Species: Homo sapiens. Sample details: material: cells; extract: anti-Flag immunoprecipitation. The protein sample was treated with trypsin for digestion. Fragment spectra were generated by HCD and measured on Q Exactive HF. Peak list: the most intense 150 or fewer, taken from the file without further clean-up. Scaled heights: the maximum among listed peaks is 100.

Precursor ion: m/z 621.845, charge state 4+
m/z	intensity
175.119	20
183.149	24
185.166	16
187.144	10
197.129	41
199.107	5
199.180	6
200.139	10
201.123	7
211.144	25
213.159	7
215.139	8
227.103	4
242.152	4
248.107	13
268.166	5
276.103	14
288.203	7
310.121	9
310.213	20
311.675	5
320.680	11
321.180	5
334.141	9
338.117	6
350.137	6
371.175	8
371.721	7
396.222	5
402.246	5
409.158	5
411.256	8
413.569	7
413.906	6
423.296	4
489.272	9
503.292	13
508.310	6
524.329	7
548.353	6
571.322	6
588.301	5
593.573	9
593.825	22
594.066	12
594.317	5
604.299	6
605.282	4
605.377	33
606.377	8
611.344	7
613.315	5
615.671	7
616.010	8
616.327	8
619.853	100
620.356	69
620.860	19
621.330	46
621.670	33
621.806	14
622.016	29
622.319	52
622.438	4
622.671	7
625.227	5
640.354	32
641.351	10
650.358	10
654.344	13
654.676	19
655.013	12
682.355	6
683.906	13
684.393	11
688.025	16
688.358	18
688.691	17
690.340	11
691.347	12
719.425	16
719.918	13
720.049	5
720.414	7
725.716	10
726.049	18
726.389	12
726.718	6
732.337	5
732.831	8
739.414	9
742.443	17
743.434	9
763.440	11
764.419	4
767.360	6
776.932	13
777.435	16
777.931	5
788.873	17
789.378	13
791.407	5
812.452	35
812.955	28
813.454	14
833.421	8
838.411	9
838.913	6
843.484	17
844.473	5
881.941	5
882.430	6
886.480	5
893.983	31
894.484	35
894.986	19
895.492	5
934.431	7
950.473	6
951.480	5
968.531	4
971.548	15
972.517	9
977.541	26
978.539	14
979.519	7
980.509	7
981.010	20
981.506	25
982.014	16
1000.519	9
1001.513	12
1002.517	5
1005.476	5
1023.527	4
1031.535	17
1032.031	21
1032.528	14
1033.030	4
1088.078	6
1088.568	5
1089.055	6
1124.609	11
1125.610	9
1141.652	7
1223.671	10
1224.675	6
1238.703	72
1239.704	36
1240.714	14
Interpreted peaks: 175.119 [y1], 183.149 [a2], 185.166 [VI-CO internal], 187.144 [IT-CO internal], 197.129 [PV internal], 200.139 [AK internal], 211.144 [b2], 213.159 [VI internal], 215.139 [IT internal], 242.152 [LQ internal], 248.107 [TC[Propionamide]-CO internal], 268.166 [PGL internal], 276.103 [TC[Propionamide] internal], 288.203 [y2], 310.121 [C[Propionamide]Y-CO internal], 310.213 [b3], 338.117 [C[Propionamide]Y internal], 350.137 [YAD internal], 371.721 [y6++], 396.222 [PGLQ internal], 413.569 [y11+++], 413.906 [y11+++ 13C], 423.296 [b4], 548.353 [y4], 571.322 [y10++], 593.573 [y21++++], 593.825 [y21++++ 13C], 605.377 [y5], 606.377 [y5 13C], 611.344 [y11-NH3++], 619.853 [y11++], 620.356 [y11++ 13C], 620.860 [y11++ 13C2], 654.344 [y17+++], 654.676 [y17+++ 13C], 655.013 [y17+++ 13C2], 683.906 [y12++], 688.025 [y18+++], 688.358 [y18+++ 13C], 688.691 [y18+++ 13C2], 719.425 [y13++], 725.716 [y19+++], 726.049 [y19+++ 13C], 726.389 [y19+++ 13C2], 726.718 [y19+++ 13C3], 742.443 [y6], 776.932 [y14++], 777.435 [y14++ 13C], 777.931 [y14++ 13C2], 812.452 [y15++], 812.955 [y15++ 13C], 813.454 [y15++ 13C2], 843.484 [y7], 893.983 [y16++], 894.484 [y16++ 13C], 894.986 [y16++ 13C2], 895.492 [y16++ 13C3], 971.548 [y8], 981.010 [y17++], 981.506 [y17++ 13C], 982.014 [y17++ 13C2], 1031.535 [y18++], 1032.031 [y18++ 13C], 1032.528 [y18++ 13C2], 1033.030 [y18++ 13C3], 1088.078 [y19++], 1124.609 [y10-NH3], 1125.610 [y10-NH3 13C], 1141.652 [y10], 1238.703 [y11], 1239.704 [y11 13C], 1240.714 [y11 13C2]
Interpretation: LPVITC[Propionamide]YADAKPGLQTHGFIIR (fairly confident)
PTMs: propionamide on C6; Calculated mass: 2483.3359 Da; Share of listed intensity explained: 62%; Backbone bonds with an ion: 19 of 21; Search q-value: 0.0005; Protein match: Protein RRP5 homolog (PDCD11, Q14690); Precursor neutral mass: 2483.351 Da